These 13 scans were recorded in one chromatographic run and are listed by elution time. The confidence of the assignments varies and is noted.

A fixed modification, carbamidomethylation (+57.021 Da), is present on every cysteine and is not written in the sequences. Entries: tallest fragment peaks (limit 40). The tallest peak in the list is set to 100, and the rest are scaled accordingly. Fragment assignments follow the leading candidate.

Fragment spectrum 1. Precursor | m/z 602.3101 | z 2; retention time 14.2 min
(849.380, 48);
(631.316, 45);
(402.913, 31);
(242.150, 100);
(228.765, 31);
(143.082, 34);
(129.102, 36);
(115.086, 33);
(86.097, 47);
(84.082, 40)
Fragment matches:
242.150: b3
849.380: y10
86.097: imm L/I
631.316: y8
84.082: imm K-17
129.102: y1-18
143.082: b2
115.086: a2
Best candidate: AAVIAM(ox)GGQGAGGK (90%)
Modifications: oxidation on M6; Bond coverage: 4 of 13; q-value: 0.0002; Protein: Alanine--tRNA ligase (alaS, Q9A5C1); Protein's organism: Caulobacter vibrioides

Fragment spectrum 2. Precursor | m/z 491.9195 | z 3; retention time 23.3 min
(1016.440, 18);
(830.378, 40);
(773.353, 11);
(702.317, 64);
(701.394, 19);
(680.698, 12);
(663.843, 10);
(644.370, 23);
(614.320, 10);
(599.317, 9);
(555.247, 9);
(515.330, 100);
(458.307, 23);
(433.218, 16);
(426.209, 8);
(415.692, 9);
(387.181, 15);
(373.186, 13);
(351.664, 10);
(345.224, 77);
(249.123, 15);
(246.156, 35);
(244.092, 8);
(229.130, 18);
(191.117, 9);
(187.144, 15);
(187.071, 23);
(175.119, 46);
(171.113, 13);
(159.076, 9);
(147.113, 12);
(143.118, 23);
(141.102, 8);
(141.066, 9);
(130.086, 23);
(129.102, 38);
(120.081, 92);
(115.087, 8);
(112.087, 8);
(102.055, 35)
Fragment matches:
515.330: y5
120.081: imm F
345.224: y3
702.317: b6
175.119: y1
830.378: b8
102.055: imm E
246.156: y2
458.307: y4
143.118: internal GL-28
187.071: internal DA
644.370: y6
701.394: y7
1016.440: b10
229.130: y2-17
433.218: b3
249.123: a2
387.181: b7^2
171.113: internal GL
773.353: b7
351.664: b6^2
663.843: y13^2
159.076: internal DA-28
599.317: y12^2
415.692: b8^2
244.092: internal GDA
112.087: imm R-17
426.209: internal RPGD
Best candidate: FERPGDAGEGLVAR (99%)
Modifications: none; Bond coverage: 11 of 13; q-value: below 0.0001; Protein: 4-hydroxy-tetrahydrodipicolinate reductase (dapB, Q9A2L1); Protein's organism: Caulobacter vibrioides

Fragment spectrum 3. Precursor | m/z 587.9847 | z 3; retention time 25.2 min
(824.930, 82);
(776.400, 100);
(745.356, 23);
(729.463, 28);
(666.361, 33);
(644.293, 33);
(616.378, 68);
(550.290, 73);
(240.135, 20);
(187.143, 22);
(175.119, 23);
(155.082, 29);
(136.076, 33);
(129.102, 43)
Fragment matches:
776.400: y13^2
824.930: y14^2
550.290: y14^3
616.378: y5
666.361: y11^2
136.076: imm Y
155.082: internal PG
729.463: y6
175.119: y1
Best candidate: IPGYTEDEKLEIAKR (90%)
Modifications: none; Bond coverage: 6 of 14; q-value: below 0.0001; Protein: Lon protease (lon, B8GX12); Protein's organism: Caulobacter vibrioides

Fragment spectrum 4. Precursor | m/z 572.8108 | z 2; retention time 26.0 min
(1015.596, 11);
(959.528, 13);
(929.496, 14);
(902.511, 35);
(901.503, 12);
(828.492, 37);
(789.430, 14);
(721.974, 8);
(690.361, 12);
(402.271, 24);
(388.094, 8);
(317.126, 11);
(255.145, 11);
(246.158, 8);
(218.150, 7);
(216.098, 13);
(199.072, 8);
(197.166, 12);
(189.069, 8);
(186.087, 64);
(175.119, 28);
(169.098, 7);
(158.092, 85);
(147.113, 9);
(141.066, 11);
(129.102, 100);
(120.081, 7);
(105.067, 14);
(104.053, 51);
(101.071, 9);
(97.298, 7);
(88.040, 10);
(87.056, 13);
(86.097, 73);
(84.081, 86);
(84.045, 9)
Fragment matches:
129.102: y1-18
84.081: imm K-17
158.092: a2
86.097: imm L/I
186.087: b2
104.053: imm M
828.492: y9
402.271: y4
87.056: a1
959.528: y10
317.126: b3
84.045: imm Q-17
147.113: y1
101.071: imm Q
189.069: internal MG
218.150: y2
Best candidate: NAMGAQAVALAK (90%)
Modifications: none; Bond coverage: 5 of 11; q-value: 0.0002; Protein: propionyl-CoA carboxylase (CCNA_02261, A0A0H3CA85); Protein's organism: Caulobacter vibrioides

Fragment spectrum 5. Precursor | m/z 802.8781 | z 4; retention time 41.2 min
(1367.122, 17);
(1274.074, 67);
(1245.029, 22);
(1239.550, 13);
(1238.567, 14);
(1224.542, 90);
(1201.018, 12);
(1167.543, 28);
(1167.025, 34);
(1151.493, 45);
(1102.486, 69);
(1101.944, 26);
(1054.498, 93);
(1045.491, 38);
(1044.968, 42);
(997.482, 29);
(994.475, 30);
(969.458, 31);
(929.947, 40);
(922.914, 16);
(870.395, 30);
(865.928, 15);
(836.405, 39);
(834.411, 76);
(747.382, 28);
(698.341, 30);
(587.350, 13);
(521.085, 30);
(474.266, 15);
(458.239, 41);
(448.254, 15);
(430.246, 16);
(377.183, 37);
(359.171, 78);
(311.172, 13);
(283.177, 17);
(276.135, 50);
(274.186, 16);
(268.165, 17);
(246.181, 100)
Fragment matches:
246.181: y2
1224.542: y21^2
359.171: b4-18
1274.074: y22^2
276.135: b3
458.239: b5-18
929.947: y16^2
377.183: b4
1167.025: y20^2
969.458: y9
870.395: y8
994.475: y17^2
698.341: y6
1367.122: y24^2
Best candidate: FGATVSVVDEDTEEEARYQIVGDHEADVK (90%)
Modifications: none; Bond coverage: 12 of 28; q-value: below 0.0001; Protein: Transcription elongation factor GreA (greA, B8H1V7); Protein's organism: Caulobacter vibrioides
Probable co-eluting peptide: DADGGPGKPISEGGLGYSCLAEVR (3+), giving y2 274.186, y4 474.266, y5 587.350, y6 747.382, y7 834.411, y9 1054.498, b14 1238.567

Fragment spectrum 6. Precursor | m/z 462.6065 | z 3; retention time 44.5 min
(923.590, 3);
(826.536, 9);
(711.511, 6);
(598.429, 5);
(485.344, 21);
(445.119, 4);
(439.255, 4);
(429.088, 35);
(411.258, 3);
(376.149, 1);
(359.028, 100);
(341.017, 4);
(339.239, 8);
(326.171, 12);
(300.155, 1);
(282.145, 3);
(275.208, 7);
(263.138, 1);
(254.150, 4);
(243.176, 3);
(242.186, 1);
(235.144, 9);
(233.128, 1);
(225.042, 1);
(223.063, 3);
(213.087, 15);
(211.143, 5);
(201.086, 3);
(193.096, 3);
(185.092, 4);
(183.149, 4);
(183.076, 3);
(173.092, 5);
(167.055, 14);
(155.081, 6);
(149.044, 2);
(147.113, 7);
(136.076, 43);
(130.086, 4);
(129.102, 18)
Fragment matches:
136.076: imm Y
485.344: y4
129.102: y1-18
326.171: internal PDL
826.536: y7
339.239: internal PLK
275.208: y2
147.113: y1
711.511: y6
173.092: a2
598.429: y5
439.255: internal PDLL
130.086: y1-17
183.076: b2-18
923.590: y8
201.086: b2
243.176: y4^2
282.145: b3-18
376.149: internal YPD
300.155: b3
Best candidate: EAVYPDLLPLKK (99%)
Modifications: none; Bond coverage: 9 of 11; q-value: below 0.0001; Protein: Delta 3,5-delta2,4-dienoyl-CoA isomerase (CCNA_00358, A0A0H3C541); Protein's organism: Caulobacter vibrioides

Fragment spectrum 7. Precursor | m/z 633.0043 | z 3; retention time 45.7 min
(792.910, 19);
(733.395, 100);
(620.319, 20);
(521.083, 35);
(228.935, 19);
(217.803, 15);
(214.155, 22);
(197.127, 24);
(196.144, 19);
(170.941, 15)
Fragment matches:
733.395: y7
214.155: a2
620.319: y6
792.910: y16^2
Best candidate: QLATDLGTAGHVIVSGMAR (60%)

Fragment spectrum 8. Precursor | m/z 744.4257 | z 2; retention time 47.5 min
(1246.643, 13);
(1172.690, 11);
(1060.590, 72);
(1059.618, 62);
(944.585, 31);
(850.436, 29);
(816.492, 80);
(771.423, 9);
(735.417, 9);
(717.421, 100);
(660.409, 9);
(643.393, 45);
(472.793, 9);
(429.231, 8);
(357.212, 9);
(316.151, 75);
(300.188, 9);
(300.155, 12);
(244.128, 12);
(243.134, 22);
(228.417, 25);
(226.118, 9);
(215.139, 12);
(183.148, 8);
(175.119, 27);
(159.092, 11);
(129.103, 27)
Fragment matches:
717.421: y7
816.492: y8
316.151: b3
1059.618: y10
643.393: y12^2
944.585: y9
175.119: y1
215.139: internal TI
244.128: internal DK
1172.690: y11
735.417: p-18^2
771.423: b7
357.212: internal LDK
660.409: y6
472.793: y9^2
429.231: b4
Best candidate: SDLLDKVGSTIIAR (99%)
Modifications: none; Bond coverage: 8 of 13; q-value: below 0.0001; Protein: Alpha-ketoglutaric semialdehyde dehydrogenase xylA (xylA, A0A0H3C801); Protein's organism: Caulobacter vibrioides

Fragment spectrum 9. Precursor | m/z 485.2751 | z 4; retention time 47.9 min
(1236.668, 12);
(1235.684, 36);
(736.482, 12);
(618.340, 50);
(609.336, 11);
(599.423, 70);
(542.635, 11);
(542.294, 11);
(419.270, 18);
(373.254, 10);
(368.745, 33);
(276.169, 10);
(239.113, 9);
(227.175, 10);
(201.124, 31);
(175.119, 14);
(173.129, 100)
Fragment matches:
173.129: a2
599.423: y5
618.340: y11^2
1235.684: y11
368.745: y6^2
201.124: b2
419.270: y7^2
175.119: y1
736.482: y6
542.294: y15^3
609.336: y11-18^2
227.175: internal LL
373.254: y3
276.169: internal FK
239.113: internal TH
Best candidate: LSIGGFKPADDTHLLVVR (90%)
Modifications: none; Bond coverage: 8 of 17; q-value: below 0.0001; Protein: Phosphonates-binding protein (CCNA_00367, A0A0H3C4D8); Protein's organism: Caulobacter vibrioides

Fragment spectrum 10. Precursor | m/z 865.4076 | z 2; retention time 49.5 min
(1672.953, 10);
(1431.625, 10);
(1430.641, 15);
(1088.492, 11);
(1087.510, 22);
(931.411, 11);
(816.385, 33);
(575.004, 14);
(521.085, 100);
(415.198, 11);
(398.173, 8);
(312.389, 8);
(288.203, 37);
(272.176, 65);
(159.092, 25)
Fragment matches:
272.176: a2
288.203: y2
816.385: y7
159.092: imm W
1087.510: y10
1430.641: y13
931.411: y8
415.198: b3
Best candidate: WIDLDGVDSPNDDLR (90%)
Modifications: none; Bond coverage: 6 of 14; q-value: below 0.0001; Protein: dTDP-glucose 4,6-dehydratase (CCNA_01439, A0A0H3C7C2); Protein's organism: Caulobacter vibrioides

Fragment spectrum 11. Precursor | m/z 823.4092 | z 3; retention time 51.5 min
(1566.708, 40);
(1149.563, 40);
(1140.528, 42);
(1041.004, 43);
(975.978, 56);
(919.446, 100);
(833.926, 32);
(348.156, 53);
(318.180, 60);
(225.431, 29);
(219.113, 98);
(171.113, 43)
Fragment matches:
919.446: y17^2
219.113: internal FA
318.180: b3
975.978: y18^2
348.156: internal FAE
171.113: b2
1140.528: y10
1149.563: y21^2
Best candidate: AVFAEIGDVDVLVNNAGNDDRHK (60%)

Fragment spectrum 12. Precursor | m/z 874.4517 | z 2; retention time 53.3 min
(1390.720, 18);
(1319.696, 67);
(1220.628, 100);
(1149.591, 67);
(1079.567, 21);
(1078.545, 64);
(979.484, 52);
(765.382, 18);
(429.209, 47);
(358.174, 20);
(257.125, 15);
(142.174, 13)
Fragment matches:
1220.628: y11
1319.696: y12
1149.591: y10
1078.545: y9
979.484: y8
429.209: b5
358.174: b4
1390.720: y13
765.382: y6
257.125: internal NAA
Best candidate: ATNAAVAAVVDESQVFR (90%)
Modifications: none; Bond coverage: 7 of 16; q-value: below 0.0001; Protein: Glucose-6-phosphate 1-dehydrogenase (zwf, A0A0H3C940); Protein's organism: Caulobacter vibrioides

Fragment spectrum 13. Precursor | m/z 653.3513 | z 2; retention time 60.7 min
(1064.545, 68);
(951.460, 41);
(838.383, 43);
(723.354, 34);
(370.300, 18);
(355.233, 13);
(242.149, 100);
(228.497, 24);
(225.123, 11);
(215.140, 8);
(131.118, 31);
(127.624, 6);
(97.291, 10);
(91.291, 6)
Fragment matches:
242.149: b2
1064.545: y9
838.383: y7
951.460: y8
723.354: y6
355.233: b3
225.123: b2-17
Best candidate: LQLIDASGFWR (90%)
Modifications: none; Bond coverage: 4 of 10; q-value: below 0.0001; Protein: site-specific DNA-methyltransferase (adenine-specific) (CCNA_00656, A0A0H3C6A9); Protein's organism: Caulobacter vibrioides

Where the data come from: The material is from Caulobacter vibrioides. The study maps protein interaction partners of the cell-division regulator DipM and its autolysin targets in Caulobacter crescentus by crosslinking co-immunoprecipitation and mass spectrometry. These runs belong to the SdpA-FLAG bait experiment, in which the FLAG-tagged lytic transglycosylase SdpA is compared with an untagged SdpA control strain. Recorded for this sample: strain: NA1000 derivative; material: cells; extract: anti-FLAG co-immunoprecipitation after formaldehyde crosslinking. Protease: trypsin. Recorded with HCD fragmentation (instrument: Q Exactive Plus).